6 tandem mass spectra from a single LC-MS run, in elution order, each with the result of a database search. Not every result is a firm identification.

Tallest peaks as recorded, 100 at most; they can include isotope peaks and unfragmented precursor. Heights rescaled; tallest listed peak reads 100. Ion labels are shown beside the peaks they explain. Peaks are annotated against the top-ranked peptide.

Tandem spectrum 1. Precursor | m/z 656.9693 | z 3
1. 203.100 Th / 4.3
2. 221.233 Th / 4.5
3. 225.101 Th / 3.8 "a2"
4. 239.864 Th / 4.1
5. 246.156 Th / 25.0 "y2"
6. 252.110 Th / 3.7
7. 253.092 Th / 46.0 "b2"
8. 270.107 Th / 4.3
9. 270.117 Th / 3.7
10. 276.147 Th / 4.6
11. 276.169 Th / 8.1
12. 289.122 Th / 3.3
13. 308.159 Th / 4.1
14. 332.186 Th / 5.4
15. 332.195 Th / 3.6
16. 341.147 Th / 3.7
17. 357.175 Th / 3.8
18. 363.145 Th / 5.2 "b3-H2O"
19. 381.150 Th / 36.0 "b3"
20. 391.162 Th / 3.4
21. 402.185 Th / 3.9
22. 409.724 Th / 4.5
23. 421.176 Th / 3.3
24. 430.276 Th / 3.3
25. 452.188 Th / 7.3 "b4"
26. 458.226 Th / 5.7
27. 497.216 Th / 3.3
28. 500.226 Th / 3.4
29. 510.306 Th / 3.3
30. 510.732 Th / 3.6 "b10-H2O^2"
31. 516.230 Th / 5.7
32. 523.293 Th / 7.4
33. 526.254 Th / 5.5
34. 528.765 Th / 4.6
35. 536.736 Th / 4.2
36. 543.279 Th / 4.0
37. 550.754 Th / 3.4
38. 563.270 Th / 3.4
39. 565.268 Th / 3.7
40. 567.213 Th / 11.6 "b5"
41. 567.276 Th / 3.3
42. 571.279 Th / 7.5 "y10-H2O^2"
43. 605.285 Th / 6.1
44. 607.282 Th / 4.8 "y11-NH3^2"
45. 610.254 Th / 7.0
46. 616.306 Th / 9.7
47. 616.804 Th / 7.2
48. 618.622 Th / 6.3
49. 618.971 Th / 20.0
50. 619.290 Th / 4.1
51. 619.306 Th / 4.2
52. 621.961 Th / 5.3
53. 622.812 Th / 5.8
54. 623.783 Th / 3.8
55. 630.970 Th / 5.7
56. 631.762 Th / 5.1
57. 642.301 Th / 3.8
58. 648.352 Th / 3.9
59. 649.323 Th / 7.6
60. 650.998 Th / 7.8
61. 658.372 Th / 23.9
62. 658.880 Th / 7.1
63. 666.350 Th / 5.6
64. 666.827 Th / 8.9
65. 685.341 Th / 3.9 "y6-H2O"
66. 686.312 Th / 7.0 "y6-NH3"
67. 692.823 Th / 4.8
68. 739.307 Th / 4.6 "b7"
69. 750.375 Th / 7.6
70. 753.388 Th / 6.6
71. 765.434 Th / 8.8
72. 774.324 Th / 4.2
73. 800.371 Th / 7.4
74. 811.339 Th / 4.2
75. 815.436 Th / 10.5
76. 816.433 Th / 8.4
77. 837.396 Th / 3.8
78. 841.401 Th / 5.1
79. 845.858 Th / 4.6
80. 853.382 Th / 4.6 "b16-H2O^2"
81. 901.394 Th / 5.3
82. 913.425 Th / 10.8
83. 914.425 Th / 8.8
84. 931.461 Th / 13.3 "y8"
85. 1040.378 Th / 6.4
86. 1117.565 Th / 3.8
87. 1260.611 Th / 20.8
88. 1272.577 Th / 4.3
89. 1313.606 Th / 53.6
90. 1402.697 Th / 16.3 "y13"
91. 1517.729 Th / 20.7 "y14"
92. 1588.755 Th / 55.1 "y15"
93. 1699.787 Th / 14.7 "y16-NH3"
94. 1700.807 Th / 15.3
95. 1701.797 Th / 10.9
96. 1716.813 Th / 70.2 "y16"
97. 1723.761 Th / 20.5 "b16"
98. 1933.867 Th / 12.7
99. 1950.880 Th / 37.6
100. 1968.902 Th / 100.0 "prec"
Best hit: DHQADATALDDLGREDAR
Conf.: 0.90
Next best: nothing close

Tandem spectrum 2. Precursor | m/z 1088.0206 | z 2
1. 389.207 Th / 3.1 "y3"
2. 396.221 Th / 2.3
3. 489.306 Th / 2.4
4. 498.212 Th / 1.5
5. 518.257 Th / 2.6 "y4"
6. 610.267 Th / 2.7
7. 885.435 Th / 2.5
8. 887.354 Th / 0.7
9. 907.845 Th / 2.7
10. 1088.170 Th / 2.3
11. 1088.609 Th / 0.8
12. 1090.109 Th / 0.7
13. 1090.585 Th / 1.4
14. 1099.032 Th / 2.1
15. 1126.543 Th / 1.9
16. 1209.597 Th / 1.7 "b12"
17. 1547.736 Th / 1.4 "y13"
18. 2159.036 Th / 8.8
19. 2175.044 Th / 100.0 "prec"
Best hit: LANLSEHTANGTVYWENQK
Conf.: 0.60
Next best: nothing close

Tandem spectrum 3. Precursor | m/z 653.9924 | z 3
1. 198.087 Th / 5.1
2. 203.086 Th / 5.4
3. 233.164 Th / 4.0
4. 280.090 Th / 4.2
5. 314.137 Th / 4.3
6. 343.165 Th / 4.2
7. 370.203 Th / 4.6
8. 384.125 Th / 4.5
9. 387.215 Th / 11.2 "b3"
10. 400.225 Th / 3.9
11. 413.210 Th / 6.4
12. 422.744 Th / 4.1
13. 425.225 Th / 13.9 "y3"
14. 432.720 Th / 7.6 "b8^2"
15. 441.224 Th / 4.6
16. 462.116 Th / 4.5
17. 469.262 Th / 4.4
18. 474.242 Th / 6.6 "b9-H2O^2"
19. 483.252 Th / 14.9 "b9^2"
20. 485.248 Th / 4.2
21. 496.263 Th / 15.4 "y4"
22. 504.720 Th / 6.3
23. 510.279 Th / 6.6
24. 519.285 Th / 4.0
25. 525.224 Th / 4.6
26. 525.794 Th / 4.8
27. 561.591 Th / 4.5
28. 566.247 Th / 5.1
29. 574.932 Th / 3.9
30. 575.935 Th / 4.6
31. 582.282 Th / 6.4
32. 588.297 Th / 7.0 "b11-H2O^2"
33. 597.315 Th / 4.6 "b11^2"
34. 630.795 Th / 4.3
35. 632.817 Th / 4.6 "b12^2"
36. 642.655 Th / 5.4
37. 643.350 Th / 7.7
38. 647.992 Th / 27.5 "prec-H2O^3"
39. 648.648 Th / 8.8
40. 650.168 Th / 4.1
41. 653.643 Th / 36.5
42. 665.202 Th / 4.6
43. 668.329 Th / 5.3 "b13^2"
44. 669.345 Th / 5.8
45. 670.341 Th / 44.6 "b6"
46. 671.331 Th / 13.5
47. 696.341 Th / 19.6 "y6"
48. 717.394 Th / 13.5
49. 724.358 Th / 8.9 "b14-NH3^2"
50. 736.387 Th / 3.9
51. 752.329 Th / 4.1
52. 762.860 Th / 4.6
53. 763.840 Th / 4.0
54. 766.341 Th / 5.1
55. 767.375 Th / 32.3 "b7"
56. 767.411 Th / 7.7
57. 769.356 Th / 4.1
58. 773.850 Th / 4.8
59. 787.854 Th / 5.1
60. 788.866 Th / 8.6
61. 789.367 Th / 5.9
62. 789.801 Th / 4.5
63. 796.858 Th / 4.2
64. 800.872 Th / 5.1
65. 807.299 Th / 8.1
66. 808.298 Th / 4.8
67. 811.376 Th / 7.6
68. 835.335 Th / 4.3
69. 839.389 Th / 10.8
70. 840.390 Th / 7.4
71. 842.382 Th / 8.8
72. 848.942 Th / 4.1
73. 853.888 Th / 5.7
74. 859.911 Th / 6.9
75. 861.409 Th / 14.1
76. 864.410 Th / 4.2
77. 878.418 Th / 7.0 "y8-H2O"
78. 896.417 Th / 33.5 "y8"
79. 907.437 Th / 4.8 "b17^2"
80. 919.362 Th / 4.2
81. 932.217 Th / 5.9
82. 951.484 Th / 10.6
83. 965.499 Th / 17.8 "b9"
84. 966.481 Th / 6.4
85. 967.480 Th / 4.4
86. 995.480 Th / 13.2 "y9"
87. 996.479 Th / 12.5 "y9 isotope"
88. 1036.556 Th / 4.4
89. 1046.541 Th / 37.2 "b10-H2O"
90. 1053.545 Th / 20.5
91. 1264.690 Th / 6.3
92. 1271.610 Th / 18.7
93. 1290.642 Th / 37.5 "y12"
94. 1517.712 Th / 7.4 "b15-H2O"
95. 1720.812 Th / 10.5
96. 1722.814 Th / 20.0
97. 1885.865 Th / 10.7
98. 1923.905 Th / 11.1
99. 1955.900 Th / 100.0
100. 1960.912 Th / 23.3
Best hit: VMRPGEPPTVEAAEAMFK
Conf.: 0.99
Next best: nothing close

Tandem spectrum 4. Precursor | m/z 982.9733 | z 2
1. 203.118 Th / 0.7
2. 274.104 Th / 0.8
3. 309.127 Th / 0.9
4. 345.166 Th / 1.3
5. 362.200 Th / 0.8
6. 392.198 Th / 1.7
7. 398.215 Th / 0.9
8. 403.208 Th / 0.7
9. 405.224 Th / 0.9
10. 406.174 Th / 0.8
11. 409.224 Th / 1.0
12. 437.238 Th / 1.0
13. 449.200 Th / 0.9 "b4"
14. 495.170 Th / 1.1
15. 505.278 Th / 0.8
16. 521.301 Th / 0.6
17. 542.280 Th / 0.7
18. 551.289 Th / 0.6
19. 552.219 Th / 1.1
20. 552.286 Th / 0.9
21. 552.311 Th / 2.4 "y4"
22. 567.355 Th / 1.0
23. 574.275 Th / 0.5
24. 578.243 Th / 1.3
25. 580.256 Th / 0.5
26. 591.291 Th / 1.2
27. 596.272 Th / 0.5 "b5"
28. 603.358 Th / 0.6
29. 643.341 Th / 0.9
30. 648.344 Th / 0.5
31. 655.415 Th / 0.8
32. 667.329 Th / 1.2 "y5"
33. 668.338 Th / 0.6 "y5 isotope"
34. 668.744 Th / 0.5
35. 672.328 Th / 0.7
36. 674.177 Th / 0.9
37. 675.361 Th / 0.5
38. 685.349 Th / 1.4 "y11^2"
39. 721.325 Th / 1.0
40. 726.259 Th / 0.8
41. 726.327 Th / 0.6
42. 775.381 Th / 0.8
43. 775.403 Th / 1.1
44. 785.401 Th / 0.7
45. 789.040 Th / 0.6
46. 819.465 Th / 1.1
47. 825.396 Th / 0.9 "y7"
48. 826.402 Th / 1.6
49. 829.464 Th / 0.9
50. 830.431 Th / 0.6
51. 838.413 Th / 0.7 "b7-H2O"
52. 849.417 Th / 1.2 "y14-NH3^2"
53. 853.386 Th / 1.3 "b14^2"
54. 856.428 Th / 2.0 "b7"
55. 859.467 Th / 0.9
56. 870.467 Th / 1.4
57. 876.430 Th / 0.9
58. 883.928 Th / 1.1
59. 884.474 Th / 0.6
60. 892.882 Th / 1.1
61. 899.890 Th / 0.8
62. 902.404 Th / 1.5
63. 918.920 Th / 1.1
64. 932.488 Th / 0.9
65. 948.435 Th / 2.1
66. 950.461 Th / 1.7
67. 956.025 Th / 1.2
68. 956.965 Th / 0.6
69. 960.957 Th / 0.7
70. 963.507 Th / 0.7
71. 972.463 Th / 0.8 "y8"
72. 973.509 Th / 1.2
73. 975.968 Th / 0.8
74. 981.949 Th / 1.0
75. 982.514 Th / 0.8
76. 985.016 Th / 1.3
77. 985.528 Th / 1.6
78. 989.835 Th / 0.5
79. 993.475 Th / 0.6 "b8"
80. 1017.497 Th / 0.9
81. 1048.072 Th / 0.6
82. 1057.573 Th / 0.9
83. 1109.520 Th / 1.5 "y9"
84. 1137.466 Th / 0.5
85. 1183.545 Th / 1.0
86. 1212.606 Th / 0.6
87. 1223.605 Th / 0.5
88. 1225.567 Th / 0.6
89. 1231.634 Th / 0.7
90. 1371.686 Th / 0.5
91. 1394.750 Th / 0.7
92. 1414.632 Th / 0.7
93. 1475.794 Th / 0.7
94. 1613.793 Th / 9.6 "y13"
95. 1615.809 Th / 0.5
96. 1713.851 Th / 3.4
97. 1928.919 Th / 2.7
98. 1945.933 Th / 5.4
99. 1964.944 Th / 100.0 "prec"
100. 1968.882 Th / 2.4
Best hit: YSTPFFLHFASDYEIK
Conf.: 0.90
Next best: nothing close

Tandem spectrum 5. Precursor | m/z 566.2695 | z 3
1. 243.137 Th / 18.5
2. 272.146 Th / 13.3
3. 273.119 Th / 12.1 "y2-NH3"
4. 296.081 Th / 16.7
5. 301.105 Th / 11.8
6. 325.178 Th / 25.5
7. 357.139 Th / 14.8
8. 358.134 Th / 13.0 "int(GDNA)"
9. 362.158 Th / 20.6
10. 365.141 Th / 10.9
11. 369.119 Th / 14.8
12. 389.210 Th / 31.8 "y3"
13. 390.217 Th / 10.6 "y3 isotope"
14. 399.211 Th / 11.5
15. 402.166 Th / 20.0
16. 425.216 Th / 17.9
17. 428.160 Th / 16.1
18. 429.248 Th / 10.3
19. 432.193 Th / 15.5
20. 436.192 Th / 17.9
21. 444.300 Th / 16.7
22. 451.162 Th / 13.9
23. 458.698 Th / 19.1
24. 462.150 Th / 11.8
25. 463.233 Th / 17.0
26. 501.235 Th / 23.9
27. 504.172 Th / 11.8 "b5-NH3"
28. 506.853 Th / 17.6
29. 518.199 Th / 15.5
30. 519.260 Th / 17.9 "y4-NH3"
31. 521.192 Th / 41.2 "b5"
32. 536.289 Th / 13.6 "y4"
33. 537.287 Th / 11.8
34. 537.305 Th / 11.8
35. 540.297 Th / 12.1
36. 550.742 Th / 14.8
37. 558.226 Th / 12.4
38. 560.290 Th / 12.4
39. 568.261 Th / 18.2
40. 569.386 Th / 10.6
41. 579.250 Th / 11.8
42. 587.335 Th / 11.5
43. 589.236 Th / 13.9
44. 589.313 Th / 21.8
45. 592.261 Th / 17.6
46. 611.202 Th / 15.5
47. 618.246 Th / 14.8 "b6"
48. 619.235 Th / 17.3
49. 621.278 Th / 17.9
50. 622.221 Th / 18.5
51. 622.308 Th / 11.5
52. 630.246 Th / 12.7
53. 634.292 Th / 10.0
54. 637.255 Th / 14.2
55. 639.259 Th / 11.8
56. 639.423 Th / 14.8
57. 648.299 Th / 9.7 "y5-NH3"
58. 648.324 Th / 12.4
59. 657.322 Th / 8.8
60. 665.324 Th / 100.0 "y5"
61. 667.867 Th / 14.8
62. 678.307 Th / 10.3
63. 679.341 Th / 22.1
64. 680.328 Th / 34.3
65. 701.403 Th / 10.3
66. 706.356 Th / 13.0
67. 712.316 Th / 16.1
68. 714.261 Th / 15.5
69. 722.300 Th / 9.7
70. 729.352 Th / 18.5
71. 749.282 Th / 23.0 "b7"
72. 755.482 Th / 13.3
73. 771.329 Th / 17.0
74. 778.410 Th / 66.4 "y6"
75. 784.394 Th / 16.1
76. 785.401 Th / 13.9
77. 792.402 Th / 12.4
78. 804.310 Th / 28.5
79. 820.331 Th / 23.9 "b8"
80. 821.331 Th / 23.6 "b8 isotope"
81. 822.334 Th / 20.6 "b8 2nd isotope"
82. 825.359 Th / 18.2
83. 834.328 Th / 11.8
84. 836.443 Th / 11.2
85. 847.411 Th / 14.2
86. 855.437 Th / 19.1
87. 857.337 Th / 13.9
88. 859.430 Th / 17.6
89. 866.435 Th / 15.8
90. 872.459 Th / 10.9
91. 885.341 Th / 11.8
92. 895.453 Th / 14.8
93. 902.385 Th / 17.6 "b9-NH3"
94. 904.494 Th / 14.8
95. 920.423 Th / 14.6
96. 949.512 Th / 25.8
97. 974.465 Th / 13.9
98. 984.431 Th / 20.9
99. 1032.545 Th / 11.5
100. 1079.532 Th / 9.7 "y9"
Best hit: YGDNAPMAVIEFVDR
Conf.: 0.99
Next best: nothing close

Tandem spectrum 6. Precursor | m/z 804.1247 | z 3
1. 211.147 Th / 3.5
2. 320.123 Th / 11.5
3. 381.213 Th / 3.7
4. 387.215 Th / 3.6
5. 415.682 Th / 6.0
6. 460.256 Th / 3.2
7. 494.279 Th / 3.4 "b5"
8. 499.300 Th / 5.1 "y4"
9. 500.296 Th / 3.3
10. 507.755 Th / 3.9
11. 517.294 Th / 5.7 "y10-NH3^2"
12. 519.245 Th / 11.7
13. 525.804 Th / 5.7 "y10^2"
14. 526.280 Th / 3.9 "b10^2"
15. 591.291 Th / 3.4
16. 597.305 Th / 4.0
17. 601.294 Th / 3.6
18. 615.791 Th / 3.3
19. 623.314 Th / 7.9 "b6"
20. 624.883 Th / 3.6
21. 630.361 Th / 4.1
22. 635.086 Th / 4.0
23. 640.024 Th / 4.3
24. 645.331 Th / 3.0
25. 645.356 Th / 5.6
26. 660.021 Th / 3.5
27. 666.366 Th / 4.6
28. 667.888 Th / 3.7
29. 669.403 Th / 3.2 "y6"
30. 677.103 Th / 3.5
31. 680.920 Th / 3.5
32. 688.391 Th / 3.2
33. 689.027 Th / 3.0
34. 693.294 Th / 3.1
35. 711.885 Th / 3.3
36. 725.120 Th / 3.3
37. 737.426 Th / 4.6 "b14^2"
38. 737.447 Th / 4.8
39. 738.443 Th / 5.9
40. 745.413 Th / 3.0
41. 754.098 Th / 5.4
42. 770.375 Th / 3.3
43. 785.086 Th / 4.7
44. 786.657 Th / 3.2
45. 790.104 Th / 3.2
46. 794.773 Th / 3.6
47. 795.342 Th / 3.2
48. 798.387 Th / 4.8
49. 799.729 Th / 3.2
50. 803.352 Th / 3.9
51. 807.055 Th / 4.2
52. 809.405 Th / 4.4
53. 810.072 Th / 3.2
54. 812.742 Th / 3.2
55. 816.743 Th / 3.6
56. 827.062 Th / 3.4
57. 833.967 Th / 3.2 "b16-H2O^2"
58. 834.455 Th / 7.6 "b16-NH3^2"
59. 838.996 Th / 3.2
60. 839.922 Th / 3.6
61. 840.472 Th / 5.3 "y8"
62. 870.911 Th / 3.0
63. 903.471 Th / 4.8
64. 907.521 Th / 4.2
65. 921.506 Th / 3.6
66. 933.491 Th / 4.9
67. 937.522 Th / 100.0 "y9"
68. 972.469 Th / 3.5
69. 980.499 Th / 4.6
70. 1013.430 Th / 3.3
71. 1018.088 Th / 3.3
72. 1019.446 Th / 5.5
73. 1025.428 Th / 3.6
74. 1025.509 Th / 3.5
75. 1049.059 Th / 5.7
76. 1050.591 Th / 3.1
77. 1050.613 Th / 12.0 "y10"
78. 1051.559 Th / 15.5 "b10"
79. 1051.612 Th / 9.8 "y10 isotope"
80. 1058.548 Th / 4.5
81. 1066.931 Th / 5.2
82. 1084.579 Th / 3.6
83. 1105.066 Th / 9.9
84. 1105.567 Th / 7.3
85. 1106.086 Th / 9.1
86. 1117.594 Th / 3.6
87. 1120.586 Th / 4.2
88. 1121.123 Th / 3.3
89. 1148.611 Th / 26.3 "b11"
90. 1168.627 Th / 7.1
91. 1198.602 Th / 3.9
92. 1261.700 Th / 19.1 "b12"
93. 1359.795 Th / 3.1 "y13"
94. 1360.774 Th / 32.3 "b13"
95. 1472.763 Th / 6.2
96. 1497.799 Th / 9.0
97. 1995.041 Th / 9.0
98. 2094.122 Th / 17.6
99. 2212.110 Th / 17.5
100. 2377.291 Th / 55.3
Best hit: LTAAHEPLFAPLVLPNGAVLPNR
Conf.: 0.90
Next best: nothing close

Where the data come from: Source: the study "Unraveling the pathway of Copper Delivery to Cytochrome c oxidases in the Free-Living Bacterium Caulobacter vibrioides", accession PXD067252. Source species: Caulobacter vibrioides NA1000. The study examines how Caulobacter vibrioides delivers copper to its aa3-type and cbb3-type cytochrome c oxidases, including the roles of the FixI ATPase, the PccA chaperone, CtaG and the outer membrane receptor TccA. Label-free proteomics compared whole-cell proteomes of wild type and Cu-trafficking or oxidase mutants, and of cells grown aerobically or microaerobically in PYE medium. Experimental condition: strain: NA1000; material: whole cells. The digesting enzyme was trypsin. Data were collected on timsTOF Pro.